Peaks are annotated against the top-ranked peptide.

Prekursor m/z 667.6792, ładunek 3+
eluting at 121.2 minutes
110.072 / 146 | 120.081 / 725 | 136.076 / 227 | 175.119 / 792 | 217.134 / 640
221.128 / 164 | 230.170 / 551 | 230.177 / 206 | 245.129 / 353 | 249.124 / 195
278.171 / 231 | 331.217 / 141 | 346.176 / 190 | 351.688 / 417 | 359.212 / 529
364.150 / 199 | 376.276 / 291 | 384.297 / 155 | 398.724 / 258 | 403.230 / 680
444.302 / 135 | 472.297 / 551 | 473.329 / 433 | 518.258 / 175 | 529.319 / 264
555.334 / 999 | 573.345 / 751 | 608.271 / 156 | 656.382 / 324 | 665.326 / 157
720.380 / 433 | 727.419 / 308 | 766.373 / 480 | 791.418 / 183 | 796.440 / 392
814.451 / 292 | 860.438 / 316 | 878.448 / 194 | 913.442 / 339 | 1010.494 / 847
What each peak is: imm(F) (120.081), y1 (175.119), internal-PF-CO (217.134), internal-FT-CO (221.128), cleaved tag (230.170), internal-PF (245.129), internal-FT (249.124), a1 (331.217), internal-PFT (346.176), b1 (359.212), internal-TFD (364.150), y3 (403.230), a2 (444.302), b2 (472.297), y4 (518.258), b3-H2O (555.334), b3 (573.345), internal-PFTFD (608.271), b4-CH4SO (656.382), y5 (665.326), b4 (720.380), b5-CH4SO (727.419), y6 (766.373), b5 (791.418), b6-CH4SO (814.451), b6-H2O (860.438), b6 (878.448), y7 (913.442), y8 (1010.494)
Candidate peptides:
1) [TMT6plex]-ELTM[Oxidation]ASLPFTFDVER (0.99)
PTMs: a TMT 6/10/11-plex tag on the N-terminus and oxidation on M4 | Chemical formula: C87[13C]4H142N19[15N]O28S | Precursor error: +1.5 ppm | Protein match: 5'-3' exoribonuclease 2 (XRN2, Q9H0D6) | Residues: 316-330 | Taxon: Homo sapiens | Residues whose order the peaks leave open: V13-E14

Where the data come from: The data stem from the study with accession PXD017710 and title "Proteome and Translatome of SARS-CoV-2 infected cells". Derived from Homo sapiens. Conditions of this sample: run type: fraction series; material: cells; fraction: 5. The protein sample was treated with trypsin for digestion. Spectra were recorded on Q Exactive HF using HCD fragmentation.